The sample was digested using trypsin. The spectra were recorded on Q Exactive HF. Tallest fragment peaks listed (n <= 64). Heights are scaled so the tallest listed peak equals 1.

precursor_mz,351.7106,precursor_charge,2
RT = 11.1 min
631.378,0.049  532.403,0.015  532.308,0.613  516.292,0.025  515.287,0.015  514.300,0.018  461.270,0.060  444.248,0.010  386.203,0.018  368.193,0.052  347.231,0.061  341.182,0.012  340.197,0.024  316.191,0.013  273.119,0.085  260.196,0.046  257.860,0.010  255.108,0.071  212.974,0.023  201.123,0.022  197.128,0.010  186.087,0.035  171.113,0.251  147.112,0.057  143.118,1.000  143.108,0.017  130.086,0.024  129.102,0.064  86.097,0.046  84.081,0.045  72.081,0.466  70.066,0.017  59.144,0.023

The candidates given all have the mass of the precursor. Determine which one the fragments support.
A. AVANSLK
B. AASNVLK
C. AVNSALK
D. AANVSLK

A fits best.

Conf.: near certain, 99%
Assignments: 147.112 [y1 +K], 260.196 [y2 +L], 347.231 [y3 +S], 461.270 [y4 +N], 532.308 [y5 +A], 631.378 [y6 +V], 316.191 [y6^2+], 171.113 [b2 +AV], 129.102 [y1-18], 130.086 [y1-17], 444.248 [y4-17], 514.300 [y5-18], 515.287 [y5-17], 143.118 [a2], 186.087 [int AN], 201.123 [int SL], 255.108 [int ANS-18], 273.119 [int ANS], 386.203 [int ANSL], 72.081 [imm V], 84.081 [imm K-17], 86.097 [imm L/I]